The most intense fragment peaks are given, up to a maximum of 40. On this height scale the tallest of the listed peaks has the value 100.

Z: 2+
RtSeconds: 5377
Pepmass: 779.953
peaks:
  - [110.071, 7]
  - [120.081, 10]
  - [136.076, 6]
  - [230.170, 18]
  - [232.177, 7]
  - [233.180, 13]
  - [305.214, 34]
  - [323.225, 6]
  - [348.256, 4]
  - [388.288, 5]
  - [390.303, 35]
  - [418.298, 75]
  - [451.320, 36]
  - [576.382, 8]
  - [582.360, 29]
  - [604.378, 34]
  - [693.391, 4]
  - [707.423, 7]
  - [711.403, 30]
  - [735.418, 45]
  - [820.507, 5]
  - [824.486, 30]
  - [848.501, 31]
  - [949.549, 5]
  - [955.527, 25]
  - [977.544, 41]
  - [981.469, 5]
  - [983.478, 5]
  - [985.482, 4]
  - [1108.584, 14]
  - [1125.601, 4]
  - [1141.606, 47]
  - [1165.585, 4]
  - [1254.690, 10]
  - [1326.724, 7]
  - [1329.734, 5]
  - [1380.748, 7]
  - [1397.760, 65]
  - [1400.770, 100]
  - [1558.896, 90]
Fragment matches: 451.320: y1 | 582.360: y2 | 711.403: y3 | 824.486: y4 | 955.527: y5 | 1141.606: y6 | 418.298: b1 | 604.378: b2 | 735.418: b3 | 848.501: b4 | 977.544: b5 | 1108.584: b6 | 693.391: y3-18 | 390.303: a1 | 576.382: a2 | 707.423: a3 | 820.507: a4 | 949.549: a5 | 1558.896: precursor | 305.214: tag ion
Ranked matches: {"[TMTpro]-IWMLEMK[TMTpro]": "99%"}
Formula: C60[13C]14H121N11[15N]4O16S2; Monoisotopic mass: 1557.8908 Da; Share of listed intensity explained: 68%; Bonds covered: 6 of 6; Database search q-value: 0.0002; Order not shown by the fragments: none

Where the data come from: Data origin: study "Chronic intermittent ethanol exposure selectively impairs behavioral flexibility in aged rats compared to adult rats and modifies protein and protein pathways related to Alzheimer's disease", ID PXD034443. Organism: Rattus norvegicus. The sample: material: hippocampus; time: aged (70 weeks old at start); tmt mix: ethanol gavage and water gavage rats; fraction: 21. Digestion: trypsin. Instrument: Q Exactive HF.